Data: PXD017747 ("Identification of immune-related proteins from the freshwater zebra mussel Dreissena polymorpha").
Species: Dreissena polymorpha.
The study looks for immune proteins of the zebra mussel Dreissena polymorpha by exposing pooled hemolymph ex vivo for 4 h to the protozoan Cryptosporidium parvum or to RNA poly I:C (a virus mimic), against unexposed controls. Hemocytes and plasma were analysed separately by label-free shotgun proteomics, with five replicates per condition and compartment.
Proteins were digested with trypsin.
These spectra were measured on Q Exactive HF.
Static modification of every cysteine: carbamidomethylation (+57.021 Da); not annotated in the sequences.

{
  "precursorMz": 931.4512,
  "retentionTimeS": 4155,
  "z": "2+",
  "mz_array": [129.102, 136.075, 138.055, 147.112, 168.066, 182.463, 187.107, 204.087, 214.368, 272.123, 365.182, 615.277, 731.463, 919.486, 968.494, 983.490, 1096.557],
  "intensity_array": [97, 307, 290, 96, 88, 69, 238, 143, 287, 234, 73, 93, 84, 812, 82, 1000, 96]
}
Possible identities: {"DVGYTETIPGTLSYM(ox)AK": "probable"}
Monoisotopic mass: 1860.8815 Da
Precursor error: +3.4 ppm
Intensity explained: 75%
Bonds covered: 6 of 16
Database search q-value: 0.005
Source protein: ABC transmembrane type-1 domain-containing protein (DPMN_022706, A0A9D4NKT4)
Species: Dreissena polymorpha
Measured neutral mass: 1860.888 Da
Order not fixed by the main ion series: D1-G3, Y4-T7, P9-L12, S13-Y14, M15-A16
Annotation: 129.102 (y1-H2O), 136.075 (immonium Y), 147.112 (y1), 187.107 (a2), 272.123 (b3), 365.182 (y3), 615.277 (y5), 919.486 (y9-CH4SO), 983.490 (y9), 1096.557 (y10)